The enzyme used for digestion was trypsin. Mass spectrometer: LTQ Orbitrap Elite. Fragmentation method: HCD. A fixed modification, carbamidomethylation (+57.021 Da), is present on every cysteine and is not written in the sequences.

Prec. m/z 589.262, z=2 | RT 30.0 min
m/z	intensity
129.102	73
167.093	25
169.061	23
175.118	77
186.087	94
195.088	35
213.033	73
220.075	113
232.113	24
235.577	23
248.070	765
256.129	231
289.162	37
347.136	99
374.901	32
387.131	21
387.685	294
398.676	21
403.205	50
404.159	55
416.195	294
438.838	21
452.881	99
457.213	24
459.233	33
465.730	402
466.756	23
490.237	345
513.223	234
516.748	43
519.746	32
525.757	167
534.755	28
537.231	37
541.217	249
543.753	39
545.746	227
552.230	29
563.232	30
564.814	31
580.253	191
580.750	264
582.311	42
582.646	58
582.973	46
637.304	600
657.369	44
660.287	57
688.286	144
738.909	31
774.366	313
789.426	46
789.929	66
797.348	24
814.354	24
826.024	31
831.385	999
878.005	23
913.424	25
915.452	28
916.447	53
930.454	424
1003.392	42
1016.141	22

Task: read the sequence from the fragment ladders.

Neutral precursor mass: 1176.509 Da, from m/z 589.262 at charge 2+.

Starting from water plus a proton (19.018), the y series reads from the C-terminus:
y1 175.118: +156.100 = R
y2 289.162: +114.044 = N
y3 403.205: +114.043 = N
y4 490.237: +87.032 = S
y5 637.304: +147.067 = F
y6 774.366: +137.062 = H
y7 831.385: +57.019 = G
y8 930.454: +99.069 = V
Gap between the last y ion and the whole peptide (MH+): 247.06 = a gap that may be C(+57.02) + S (this step gives no order)

b ladder from the N-terminus, baseline proton = 1.007:
b2 248.070: +247.063 = a gap that may be C(+57.02) + S (this step gives no order)
b3 347.136: +99.066 = V
b4 404.159: +57.023 = G
b5 541.217: +137.058 = H
b6 688.286: +147.069 = F

That gives <247.063>VGHFSNNR; these steps do not settle the rest.

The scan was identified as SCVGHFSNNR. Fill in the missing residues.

The gap of 247.063 is SC(cam), calculated 247.063.
Whole peptide: calculated 1176.509 Da, measured 1176.509.

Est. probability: 0.99
What each peak is: int GH-CO at 167.093, y1 at 175.118, int GH at 195.088, a2 at 220.075, b2 at 248.070, y2 at 289.162, b3 at 347.136, y6^2+ at 387.685, y3 at 403.205, b4 at 404.159, y7^2+ at 416.195, y8-NH3^2+ at 457.213, y8^2+ at 465.730, y4 at 490.237, a5 at 513.223, y9-NH3^2+ at 537.231, b5 at 541.217, y9^2+ at 545.746, p-H2O^2+ at 580.253, p-NH3^2+ at 580.750, y5 at 637.304, a6 at 660.287, b6 at 688.286, y6 at 774.366, y7-NH3 at 814.354, y7 at 831.385, y8-NH3 at 913.424, y8 at 930.454